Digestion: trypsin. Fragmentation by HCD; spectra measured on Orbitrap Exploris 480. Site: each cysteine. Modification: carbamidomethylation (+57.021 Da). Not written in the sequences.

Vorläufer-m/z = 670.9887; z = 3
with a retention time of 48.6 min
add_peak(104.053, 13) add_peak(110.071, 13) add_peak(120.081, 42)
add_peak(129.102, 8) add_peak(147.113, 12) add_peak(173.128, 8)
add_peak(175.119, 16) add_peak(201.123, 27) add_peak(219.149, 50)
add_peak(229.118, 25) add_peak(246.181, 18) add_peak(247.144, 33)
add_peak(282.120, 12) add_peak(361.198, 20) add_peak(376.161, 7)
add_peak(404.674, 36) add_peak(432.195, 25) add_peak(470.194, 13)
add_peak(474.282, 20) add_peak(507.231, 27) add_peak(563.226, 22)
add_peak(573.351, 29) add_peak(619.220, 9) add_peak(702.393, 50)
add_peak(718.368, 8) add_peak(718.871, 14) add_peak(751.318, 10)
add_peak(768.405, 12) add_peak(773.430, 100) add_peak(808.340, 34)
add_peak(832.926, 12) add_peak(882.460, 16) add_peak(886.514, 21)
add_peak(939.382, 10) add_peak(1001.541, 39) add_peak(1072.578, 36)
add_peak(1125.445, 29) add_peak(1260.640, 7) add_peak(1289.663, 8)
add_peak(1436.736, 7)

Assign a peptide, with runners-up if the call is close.
SGHPGAPM[+15.9949]GMADIAEVLWR
How sure: 99%

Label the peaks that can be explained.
[(104.053, "imm. M"), (110.071, "imm. H"), (175.119, "y1"), (201.123, "int(DI-28)"), (229.118, "int(DI)"), (282.120, "b3"), (361.198, "y2"), (376.161, "b8(2+)"), (404.674, "b9(2+)"), (470.194, "b10(2+)"), (474.282, "y3"), (507.231, "b6"), (563.226, "b12(2+)"), (573.351, "y4"), (619.220, "int(PM[+15.9949]GMAD)"), (702.393, "y5"), (751.318, "b8"), (773.430, "y6"), (808.340, "b9"), (886.514, "y7"), (939.382, "b10"), (1001.541, "y8"), (1072.578, "y9"), (1125.445, "b12"), (1260.640, "y11")]

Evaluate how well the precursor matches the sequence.
Calculated m/z 670.9890 implies an error of -0.4 ppm.

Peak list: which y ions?
y1, y2, y3, y4, y5, y6, y7, y8, y9 and y11.

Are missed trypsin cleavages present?
No.